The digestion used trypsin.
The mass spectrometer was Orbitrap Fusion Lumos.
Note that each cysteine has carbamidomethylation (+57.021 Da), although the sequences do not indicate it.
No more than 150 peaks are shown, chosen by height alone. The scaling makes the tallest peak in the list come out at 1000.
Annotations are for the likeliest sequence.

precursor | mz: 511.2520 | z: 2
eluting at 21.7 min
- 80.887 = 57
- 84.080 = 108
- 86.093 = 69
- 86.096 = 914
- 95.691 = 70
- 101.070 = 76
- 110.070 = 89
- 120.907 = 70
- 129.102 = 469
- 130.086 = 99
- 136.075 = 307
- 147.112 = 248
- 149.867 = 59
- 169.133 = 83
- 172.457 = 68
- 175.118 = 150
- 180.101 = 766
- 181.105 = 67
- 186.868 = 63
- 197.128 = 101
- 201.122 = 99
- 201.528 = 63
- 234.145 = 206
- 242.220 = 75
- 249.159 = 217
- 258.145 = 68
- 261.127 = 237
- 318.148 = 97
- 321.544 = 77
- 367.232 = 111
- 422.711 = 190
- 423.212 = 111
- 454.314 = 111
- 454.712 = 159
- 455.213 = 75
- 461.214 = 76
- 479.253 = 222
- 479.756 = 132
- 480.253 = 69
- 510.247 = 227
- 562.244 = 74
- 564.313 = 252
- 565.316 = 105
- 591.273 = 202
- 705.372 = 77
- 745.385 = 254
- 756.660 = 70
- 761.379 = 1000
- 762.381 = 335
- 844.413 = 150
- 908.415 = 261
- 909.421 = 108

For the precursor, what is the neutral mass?
First m/z − 1.00728, then × 2: 1020.489 Da.

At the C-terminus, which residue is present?
K, that is, lysine.

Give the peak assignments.
y1+ +K 147.112, y2+ +S 234.145, y5+ +NNE 591.273, y7+ +GI 761.379, y8+ +M(+15.99) 908.415, y8++ 454.712, b2+ +LM(+15.99) 261.127, b3+ +G 318.148, y1-H2O+ 129.102, y1-NH3+ 130.086, y8-CH4SO+ 844.413, y8-CH4SO++ 422.711, b2-CH4SO+ 197.128, b4-CH4SO+ 367.232, prec-CH4SO++ 479.253, immonium K-NH3 84.080, immonium L/I 86.096, y8-CH4SO++ M+1 423.212, y8++ M+1 455.213, prec-CH4SO++ M+1 479.756, y7+ M+1 762.381, y8+ M+1 909.421

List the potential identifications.
- LM(+15.99)GINNESK - near certain, 99%

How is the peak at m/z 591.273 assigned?
The ion observed at m/z 591.273 is y5+. It represents the last 5 residues (NNESK), charge 1+.

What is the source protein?
Alpha-amylase (CTI18_04490, A0A2G8IAU7), residues 360 to 368 (shared; other genes: 13).